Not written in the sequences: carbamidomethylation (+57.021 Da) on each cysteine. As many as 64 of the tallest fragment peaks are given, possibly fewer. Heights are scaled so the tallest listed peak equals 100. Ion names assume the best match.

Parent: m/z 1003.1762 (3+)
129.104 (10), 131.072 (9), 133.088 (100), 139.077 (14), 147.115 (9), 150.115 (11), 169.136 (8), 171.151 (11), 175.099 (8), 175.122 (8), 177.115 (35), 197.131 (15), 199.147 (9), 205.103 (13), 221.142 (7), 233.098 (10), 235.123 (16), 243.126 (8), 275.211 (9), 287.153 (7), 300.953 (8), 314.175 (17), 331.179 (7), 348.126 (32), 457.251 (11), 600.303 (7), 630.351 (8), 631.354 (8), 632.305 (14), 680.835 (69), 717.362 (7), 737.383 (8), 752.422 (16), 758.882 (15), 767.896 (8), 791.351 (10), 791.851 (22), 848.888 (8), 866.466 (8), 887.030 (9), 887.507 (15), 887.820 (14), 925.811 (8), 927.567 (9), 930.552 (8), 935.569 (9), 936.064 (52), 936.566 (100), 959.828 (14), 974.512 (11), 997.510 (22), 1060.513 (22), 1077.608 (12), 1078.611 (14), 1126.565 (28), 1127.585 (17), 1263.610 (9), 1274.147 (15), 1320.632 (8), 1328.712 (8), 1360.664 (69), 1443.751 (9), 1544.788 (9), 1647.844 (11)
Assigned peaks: 175.122: y1; 752.422: y6; 866.466: y7; 997.510: y8; 1263.610: y10; 632.305: y10(2+); 1360.664: y11; 680.835: y11(2+); 737.383: y12(2+); 974.512: y16(2+); 1274.147: y22(2+); 925.811: y24(3+); 233.098: b2; 348.126: b3; 1060.513: b10; 1320.632: b12; 717.362: b13(2+); 1647.844: b15; 758.882: b14-H2O(2+); 205.103: a2
Sequence: TMDIGGDKELPYLTLPHEMNPFLGYR
Posterior probability: 0.99
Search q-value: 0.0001 | Precursor neutral mass: 3006.507 Da

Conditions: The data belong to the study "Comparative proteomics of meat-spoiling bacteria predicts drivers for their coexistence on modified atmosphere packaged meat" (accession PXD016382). Conditions of this sample: material: bacterial cells; medium: meat simulation medium; time: exponential growth phase. Peptides were produced with trypsin as the protease. Instrument and fragmentation method: Q Exactive HF-X, HCD.